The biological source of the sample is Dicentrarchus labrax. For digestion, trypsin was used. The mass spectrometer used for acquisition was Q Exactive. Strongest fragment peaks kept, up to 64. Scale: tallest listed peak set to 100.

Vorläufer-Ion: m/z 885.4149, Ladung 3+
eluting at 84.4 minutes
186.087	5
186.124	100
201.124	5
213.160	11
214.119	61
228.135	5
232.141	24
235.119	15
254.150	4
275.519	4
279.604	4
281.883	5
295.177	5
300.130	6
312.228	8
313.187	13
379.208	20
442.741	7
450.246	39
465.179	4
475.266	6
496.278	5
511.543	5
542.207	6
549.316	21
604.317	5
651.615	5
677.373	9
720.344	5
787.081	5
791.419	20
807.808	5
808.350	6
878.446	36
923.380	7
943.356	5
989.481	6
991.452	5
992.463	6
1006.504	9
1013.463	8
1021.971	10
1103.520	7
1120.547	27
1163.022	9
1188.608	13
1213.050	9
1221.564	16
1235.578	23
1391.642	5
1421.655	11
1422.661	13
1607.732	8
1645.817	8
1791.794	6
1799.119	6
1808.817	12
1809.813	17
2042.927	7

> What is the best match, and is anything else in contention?
NVVNGQPHSNWWDNQSNQVAFGR
Conf.: 99%

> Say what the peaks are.
186.087: internal GQ
186.124: a2
214.119: b2
228.135: internal QV
232.141: y2
235.119: internal PH
295.177: b3-H2O
300.130: internal NGQ
313.187: b3
379.208: y3
450.246: y4
549.316: y5
677.373: y6
791.419: y7
808.350: internal PHSNWW
878.446: y8
989.481: y9-NH3
1006.504: y9
1013.463: y17-NH3²⁺
1021.971: y17²⁺
1103.520: y10-NH3
1120.547: y10
1163.022: y20-NH3²⁺
1235.578: y11
1421.655: y12
1422.661: y12+i
1607.732: y13
1791.794: y15-NH3
1808.817: y15
1809.813: y15+i
2042.927: y17